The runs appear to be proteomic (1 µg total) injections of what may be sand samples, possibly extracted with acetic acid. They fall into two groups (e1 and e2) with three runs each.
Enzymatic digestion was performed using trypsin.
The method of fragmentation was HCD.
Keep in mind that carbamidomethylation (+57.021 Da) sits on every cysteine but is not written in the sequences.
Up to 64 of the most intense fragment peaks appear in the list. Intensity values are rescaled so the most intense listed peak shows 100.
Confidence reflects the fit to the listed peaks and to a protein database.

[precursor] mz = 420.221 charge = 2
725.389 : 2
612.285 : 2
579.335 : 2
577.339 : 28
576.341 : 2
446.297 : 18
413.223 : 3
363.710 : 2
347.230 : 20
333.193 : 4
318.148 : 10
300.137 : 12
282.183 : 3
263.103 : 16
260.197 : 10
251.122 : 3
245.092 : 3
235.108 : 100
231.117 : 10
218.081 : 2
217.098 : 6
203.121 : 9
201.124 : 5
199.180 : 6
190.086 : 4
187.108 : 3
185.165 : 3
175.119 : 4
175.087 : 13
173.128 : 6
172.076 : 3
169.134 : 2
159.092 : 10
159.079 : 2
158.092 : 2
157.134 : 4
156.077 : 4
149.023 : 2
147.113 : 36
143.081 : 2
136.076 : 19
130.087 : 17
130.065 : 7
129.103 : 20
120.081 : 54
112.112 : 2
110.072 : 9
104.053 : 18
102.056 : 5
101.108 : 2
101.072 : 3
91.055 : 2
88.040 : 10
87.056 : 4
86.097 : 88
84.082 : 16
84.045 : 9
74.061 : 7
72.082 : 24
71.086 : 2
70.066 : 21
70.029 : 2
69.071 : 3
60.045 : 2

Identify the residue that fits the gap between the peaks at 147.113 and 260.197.
The spacing of 113.084 matches leucine or isoleucine (L/I), whose residue mass is 113.084.

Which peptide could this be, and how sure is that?
1. DFMVSIK | firm, 98%

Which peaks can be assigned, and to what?
235.108 a2+, 86.097 imm L/I, 120.081 imm F, 147.113 y1+, 577.339 y5+, 72.082 imm V, 347.230 y3+, 129.103 y1-H2O+, 104.053 imm M, 446.297 y4+, 130.087 y1-NH3+, 263.103 b2+, 84.082 imm K-NH3, 300.137 internal MVS-H2O, 318.148 internal MVS, 88.040 a1+, 231.117 internal MV, 260.197 y2+, 203.121 internal MV-CO, 173.128 internal SI-CO, 201.124 internal SI, 245.092 b2-H2O+, 187.108 internal VS, 60.045 imm S, 101.108 imm K

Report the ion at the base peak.
The identity of the m/z 235.108 peak is a2+: the first 2 residues (DF), charge 1+, minus CO.

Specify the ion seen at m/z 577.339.
The peak at m/z 577.339 comes from y5+, that is, the last 5 residues (MVSIK), charge 1+.

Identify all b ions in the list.
b2.

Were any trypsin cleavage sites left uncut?
No missed sites.